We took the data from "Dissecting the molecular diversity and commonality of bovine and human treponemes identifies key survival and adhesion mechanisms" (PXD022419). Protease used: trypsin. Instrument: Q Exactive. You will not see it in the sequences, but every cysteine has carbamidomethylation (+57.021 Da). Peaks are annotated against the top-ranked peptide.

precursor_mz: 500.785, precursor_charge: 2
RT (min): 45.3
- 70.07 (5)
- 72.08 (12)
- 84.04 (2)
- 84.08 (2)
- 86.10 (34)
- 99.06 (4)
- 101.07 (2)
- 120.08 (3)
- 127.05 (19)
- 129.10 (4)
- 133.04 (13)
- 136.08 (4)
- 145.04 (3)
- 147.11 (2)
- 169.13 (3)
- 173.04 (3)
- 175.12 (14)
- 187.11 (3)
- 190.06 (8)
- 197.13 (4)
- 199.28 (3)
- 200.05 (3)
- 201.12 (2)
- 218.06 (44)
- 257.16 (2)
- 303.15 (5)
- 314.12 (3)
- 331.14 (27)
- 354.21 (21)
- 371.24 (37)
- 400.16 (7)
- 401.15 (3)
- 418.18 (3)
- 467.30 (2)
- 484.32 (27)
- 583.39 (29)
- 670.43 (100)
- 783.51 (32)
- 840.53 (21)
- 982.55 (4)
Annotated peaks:
  175.12 y1
  371.24 y3
  484.32 y4
  583.39 y5
  670.43 y6
  783.51 y7
  840.53 y8
  218.06 b2
  331.14 b3
  418.18 b4
  257.16 y2-NH3
  354.21 y3-NH3
  467.30 y4-NH3
  200.05 b2-H2O
  400.16 b4-H2O
  133.04 a1
  190.06 a2
  303.15 a3
  169.13 internal PV-CO
  187.11 internal SV
  197.13 internal PV
  201.12 internal LS
  70.07 imm(P)
  72.08 imm(V)
  86.10 imm(L/I)
Potential peptides: {"CGLSVIPVR": 0.99}
Calculated monoisotopic mass: 999.5535 Da
Matched intensity: 88%
Cleavages seen: 7 of 8
Neutral mass: 999.555 Da